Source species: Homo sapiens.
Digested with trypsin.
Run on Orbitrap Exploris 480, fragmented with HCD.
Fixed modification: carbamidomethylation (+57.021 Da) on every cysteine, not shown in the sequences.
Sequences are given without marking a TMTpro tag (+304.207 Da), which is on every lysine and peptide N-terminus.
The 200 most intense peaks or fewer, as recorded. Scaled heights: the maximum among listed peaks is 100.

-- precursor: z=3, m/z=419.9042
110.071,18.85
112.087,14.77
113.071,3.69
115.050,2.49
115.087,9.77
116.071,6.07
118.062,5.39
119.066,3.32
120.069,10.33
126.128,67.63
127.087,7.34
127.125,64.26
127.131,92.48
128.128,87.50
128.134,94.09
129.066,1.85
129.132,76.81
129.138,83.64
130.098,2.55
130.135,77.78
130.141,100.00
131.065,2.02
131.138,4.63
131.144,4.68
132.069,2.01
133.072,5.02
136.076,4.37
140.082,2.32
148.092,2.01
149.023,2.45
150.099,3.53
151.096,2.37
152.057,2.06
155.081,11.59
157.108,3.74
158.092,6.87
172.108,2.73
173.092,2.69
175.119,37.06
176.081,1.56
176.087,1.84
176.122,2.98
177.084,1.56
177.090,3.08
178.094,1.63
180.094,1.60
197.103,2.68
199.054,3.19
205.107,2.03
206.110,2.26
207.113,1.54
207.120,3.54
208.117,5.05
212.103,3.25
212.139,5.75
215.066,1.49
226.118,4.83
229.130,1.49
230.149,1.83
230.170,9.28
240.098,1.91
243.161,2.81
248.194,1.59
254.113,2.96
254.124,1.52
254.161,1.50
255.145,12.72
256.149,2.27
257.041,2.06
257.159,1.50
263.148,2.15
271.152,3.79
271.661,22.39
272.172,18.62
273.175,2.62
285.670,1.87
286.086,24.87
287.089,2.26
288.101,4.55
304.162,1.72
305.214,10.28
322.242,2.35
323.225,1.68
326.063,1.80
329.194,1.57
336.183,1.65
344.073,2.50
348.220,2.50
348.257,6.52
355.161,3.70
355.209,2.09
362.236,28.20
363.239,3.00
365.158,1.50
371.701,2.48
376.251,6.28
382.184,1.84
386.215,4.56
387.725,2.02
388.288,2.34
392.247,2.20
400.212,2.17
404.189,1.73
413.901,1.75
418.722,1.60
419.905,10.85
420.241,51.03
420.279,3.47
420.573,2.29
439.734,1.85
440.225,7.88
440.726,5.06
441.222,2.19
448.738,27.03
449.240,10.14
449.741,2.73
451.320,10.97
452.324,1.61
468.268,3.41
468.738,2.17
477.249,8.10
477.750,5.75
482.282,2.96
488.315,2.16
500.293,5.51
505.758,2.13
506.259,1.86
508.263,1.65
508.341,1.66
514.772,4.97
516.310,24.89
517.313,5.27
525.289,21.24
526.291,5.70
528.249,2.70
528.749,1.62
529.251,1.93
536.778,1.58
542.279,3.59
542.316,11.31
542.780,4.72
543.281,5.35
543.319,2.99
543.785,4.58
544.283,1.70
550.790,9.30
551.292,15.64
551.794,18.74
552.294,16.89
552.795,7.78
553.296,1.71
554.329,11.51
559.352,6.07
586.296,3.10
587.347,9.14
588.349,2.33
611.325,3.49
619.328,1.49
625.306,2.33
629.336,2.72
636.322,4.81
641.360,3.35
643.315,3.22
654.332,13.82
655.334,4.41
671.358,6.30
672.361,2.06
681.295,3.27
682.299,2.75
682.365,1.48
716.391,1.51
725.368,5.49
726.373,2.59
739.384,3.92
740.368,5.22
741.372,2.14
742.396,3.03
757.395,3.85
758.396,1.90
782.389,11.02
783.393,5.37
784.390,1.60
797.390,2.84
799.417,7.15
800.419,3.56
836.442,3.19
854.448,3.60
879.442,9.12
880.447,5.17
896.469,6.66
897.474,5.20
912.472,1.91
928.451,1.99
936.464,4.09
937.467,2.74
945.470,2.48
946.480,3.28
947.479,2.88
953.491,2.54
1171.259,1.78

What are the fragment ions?
y1: 175.119
y2: 272.172
y5: 542.316
y5^2: 271.661
y6: 671.358
y6^2: 336.183
y7: 742.396
y7^2: 371.701
y8: 799.417
y8^2: 400.212
y9: 896.469
y9^2: 448.738
b1: 362.236
b3: 516.310
b4: 587.347
b5: 716.391
y1-H2O: 157.108
y1-NH3: 158.092
y2-H2O: 254.161
y2-NH3: 255.145
y4-NH3: 468.268
y5-NH3: 525.289
y5-NH3^2: 263.148
y6-NH3: 654.332
y7-NH3: 725.368
y8-NH3: 782.389
y9-NH3: 879.442
y9-H2O^2: 439.734
y9-NH3^2: 440.225
a3: 488.315
a4: 559.352
p-H2O^3: 413.901
p^3: 419.905
int(GG): 115.050
int(PG-CO): 127.087
int(GA): 129.066
int(PG): 155.081
int(PGA): 226.118
int(GGR): 271.152
int(PGAE): 355.161
immonium R-NH3: 112.087
tag ion: 305.214
reporter ion: 126.128
reporter ion: 127.125
reporter ion: 127.131
reporter ion: 128.128
reporter ion: 128.134
reporter ion: 129.132
reporter ion: 129.138
reporter ion: 130.135
reporter ion: 130.141
reporter ion: 131.138
reporter ion: 131.144
y1 M+1: 176.122
y2-NH3 M+1: 256.149
y2 M+1: 273.175
b1 M+1: 363.239
y9-NH3^2 M+1: 440.726
y9^2 M+1: 449.240
y9^2 M+2: 449.741
b3 M+1: 517.313
y5-NH3 M+1: 526.291
y5 M+1: 543.319
b4 M+1: 588.349
y6-NH3 M+1: 655.334
y6 M+1: 672.361
y7-NH3 M+1: 726.373
y8-NH3 M+1: 783.393
y8-NH3 M+2: 784.390
y8 M+1: 800.419
y9-NH3 M+1: 880.447
y9 M+1: 897.474

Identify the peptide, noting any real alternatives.
GPGAEGGRPR
Estimated probability: 99%
Other contenders: none

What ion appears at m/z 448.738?
m/z 448.738 is identified as y9^2, representing the last 9 residues (PGAEGGRPR), charge 2+.